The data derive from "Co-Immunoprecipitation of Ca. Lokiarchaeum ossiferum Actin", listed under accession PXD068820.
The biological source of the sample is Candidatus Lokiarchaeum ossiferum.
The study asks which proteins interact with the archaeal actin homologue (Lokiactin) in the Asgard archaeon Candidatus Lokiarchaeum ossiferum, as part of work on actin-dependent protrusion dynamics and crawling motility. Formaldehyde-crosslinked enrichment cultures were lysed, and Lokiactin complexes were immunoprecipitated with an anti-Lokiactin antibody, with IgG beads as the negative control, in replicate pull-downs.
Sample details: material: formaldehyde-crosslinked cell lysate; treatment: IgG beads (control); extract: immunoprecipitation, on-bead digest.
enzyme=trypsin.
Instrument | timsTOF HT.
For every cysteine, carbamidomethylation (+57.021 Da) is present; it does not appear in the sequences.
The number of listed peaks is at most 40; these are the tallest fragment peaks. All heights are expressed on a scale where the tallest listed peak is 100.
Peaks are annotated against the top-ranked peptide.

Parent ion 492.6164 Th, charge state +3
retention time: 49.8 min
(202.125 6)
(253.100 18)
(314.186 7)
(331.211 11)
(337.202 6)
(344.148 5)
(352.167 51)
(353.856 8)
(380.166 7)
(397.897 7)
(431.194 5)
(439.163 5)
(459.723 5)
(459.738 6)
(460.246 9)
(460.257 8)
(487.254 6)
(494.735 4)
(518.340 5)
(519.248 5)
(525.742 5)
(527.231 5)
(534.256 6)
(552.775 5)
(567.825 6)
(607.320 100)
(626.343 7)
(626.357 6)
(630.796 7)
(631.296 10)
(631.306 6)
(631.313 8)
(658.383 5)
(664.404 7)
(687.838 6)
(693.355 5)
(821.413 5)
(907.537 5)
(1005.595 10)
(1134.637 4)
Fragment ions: 1005.595 -> y_8, 664.404 -> y_5, 567.825 -> y_9++, 1134.637 -> y_9
Proposed peptides:
  ILDEVEIFELKK: probable
Modifications: none
Formula: C69H114N14O21
Precursor error: -0.6 ppm
Matched intensity: 7%
Bond coverage: 3 of 11
From protein: Endonuclease MutS2 (NEF87_002588, A0ABY6HS14)
Location: 92-103
Residues the ladder does not order: I1-D3, V5-I7, F8-K12